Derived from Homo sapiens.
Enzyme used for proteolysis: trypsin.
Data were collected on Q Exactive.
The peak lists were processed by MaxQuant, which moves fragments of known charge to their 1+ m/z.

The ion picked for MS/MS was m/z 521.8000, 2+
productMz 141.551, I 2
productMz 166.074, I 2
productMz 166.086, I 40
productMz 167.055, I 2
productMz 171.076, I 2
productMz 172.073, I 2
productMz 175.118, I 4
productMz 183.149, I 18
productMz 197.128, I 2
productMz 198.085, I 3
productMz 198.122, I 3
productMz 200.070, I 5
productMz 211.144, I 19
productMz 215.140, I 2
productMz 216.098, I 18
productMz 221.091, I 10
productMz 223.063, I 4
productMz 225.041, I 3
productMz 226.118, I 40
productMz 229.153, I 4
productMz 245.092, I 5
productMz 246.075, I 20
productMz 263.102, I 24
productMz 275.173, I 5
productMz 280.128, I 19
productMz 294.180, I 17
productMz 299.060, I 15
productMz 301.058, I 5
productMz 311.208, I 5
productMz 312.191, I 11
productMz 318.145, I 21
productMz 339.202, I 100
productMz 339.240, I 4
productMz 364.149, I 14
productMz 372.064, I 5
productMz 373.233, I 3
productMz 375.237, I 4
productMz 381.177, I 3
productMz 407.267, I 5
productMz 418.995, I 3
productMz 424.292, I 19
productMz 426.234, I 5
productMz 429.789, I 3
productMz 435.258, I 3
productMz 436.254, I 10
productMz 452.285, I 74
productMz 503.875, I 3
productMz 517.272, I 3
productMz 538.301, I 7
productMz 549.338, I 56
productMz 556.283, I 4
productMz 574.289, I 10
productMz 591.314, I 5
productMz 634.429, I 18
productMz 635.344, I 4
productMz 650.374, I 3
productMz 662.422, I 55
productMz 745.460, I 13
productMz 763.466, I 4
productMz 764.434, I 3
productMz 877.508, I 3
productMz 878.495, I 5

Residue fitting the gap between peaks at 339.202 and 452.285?
The two peaks differ by 113.083; this matches leucine or isoleucine (L/I), residue mass 113.084.

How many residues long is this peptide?
A total of 9 residues.

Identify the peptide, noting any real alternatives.
* LPQLPITNF, probability 98%

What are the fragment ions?
y1 166.086, a2 183.149, IT-H2O internal 197.128, TN-H2O internal 198.085, PQ-CO internal 198.122, b2 211.144, IT internal 215.140, TN internal 216.098, PQ internal 226.118, y2-NH3 263.102, y2 280.128, PIT-H2O internal 294.180, a3 311.208, PIT internal 312.191, b3 339.202, y3-NH3 364.149, y3 381.177, a4 424.292, PITN internal 426.234, b4-NH3 435.258, PQLP internal 436.254, b4 452.285, b5 549.338, y5-NH3 574.289, y5 591.314, a6 634.429, b6 662.422, b7-H2O 745.460, b7 763.466, b8 877.508

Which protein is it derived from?
Filamin-A (FLNA, P21333), residues 180 to 188.

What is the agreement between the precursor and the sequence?
The m/z calculates to 521.8002, so the error is -0.4 ppm.

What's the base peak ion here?
Assignment for m/z 339.202: b3, i.e. the first 3 residues (LPQ), charge 1+.